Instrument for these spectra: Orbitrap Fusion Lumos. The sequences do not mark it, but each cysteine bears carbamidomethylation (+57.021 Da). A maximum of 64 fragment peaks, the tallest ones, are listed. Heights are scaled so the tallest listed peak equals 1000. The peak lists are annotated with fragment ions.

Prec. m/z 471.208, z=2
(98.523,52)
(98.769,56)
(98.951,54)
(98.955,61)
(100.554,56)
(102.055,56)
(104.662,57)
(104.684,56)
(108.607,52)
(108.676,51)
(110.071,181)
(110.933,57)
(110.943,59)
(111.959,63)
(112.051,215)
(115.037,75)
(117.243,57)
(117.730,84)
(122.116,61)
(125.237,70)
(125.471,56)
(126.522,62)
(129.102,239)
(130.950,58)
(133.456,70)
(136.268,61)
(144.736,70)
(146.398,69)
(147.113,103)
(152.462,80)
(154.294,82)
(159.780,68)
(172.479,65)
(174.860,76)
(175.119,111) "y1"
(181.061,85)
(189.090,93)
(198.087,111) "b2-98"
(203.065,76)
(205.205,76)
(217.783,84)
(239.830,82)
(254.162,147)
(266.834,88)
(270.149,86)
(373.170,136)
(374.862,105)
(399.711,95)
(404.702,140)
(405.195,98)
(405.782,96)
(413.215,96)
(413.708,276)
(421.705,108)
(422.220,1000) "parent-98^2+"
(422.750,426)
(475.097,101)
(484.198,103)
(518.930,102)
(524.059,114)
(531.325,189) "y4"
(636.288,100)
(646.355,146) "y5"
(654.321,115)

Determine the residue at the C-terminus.
R (arginine).

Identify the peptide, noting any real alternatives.
T[Phospho]NDIDKR (firm, 99%)

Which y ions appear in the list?
y1, y4 and y5.